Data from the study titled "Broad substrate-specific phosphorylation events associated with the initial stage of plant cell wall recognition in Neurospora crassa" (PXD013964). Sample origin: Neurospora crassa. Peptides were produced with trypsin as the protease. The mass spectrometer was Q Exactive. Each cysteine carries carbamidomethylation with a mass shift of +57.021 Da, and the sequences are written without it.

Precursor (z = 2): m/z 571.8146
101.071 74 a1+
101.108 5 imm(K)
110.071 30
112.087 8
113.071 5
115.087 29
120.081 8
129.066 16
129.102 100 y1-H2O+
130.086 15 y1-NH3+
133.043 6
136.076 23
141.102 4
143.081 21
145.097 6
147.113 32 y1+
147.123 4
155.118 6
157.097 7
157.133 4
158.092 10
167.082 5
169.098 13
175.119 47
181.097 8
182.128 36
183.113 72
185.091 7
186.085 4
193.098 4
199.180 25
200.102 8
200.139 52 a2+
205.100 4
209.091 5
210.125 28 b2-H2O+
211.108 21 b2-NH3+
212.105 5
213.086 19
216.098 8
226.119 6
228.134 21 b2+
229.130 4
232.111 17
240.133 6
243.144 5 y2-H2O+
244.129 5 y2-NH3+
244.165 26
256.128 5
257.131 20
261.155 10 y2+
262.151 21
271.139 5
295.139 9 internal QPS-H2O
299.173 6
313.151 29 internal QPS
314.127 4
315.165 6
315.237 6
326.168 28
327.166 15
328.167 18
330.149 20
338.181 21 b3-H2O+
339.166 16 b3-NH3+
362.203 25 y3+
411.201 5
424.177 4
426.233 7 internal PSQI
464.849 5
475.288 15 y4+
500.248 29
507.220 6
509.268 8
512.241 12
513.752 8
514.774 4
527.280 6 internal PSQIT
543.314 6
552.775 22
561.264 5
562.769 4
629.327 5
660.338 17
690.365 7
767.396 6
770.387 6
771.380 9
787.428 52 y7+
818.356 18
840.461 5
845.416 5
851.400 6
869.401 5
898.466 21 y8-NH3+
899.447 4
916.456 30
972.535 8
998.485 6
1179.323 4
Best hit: QVQPSQITNK - near certain
Formula: C48H83N15O17
Matched intensity: 38%
Bonds covered: 6 of 9
Neutral mass: 1141.615 Da
Residues whose order the peaks leave open: Q1-V2, P4-Q6